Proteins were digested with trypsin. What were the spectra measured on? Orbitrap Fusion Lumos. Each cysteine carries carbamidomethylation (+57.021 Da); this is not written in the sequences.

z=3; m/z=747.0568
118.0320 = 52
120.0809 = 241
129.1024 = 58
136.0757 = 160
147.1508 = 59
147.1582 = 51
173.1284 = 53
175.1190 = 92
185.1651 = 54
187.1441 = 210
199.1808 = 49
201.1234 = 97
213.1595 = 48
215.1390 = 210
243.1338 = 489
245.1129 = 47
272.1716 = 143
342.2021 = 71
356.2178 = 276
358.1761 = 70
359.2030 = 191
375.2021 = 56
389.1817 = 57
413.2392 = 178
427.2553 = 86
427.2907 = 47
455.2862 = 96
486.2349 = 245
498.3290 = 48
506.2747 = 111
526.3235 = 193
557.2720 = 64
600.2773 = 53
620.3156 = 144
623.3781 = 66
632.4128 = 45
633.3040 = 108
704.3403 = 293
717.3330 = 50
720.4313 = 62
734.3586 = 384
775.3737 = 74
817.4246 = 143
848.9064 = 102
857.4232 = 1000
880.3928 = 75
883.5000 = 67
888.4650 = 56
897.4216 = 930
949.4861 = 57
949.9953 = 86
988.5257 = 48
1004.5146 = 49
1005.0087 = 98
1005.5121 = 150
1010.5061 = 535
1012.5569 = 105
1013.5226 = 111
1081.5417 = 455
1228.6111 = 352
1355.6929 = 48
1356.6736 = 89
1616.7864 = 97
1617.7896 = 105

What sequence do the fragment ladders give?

The precursor at m/z 747.0568, charge 3+, has a neutral mass of 2238.149 Da.

y ions: C-terminus first, starting mass water plus a proton (19.018):
y1 175.1190: +156.1012 = R
y2 272.1716: +97.0526 = P
y3 359.2030: +87.0314 = S
y4 506.2747: +147.0717 = F
y5 620.3156: +114.0409 = N
y6 734.3586: +114.0430 = N
y7 897.4216: +163.0630 = Y
y8 1010.5061: +113.0845 = L/I
y9 1081.5417: +71.0356 = A
y10 1228.6111: +147.0694 = F
y11 1356.6736: +128.0625 = Q
y13 1616.7864: +260.1128 = a gap that may be L/I + M(+15.99), or P + Y (this step gives no order)
Step from the final y ion to the whole peptide (MH+): 622.37 = an open gap

b series from the N-terminal end, starting value H+ (1.007):
b2 243.1338: +242.1265 = a gap that may be E + L/I, or K + N (this step gives no order)
b3 356.2178: +113.0840 = L/I
b4 455.2862: +99.0684 = V
b5 526.3235: +71.0373 = A
b6 623.3781: +97.0546 = P
b7 720.4313: +97.0532 = P
b8 883.5000: +163.0687 = Y

Partial sequence: [242.1265 Da]LVAPPYQFALYNNFSPR. L is written for L/I.

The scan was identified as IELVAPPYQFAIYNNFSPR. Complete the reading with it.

242.1265 Da is IE, whose residues add up to 242.127.
Total: 2238.147 Da calculated, 2238.149 Da from the precursor.

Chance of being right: 99%
Ions assigned:
y1 175.1190
y2 272.1716
y3 359.2030
y4 506.2747
y5 620.3156
y6 734.3586
y7 897.4216
y8 1010.5061
y9 1081.5417
y10 1228.6111
y11 1356.6736
y13 1616.7864
y14^2 857.4232
b2 243.1338
b3 356.2178
b4 455.2862
b5 526.3235
b6 623.3781
b7 720.4313
b8 883.5000
y6-17 717.3330
y7-17 880.3928
y14-17^2 848.9064
a2 215.1390
a4 427.2907
a5 498.3290
int(LV-28) 185.1651
int(LV) 213.1595
int(ELV) 342.2021
int(PPY) 358.1761
int(PYQ) 389.1817
int(ELVA) 413.2392
int(PPYQ) 486.2349
int(PPYQF) 633.3040
int(PPYQFA) 704.3403
immonium F 120.0809
immonium Y 136.0757
y13 M+1 1617.7896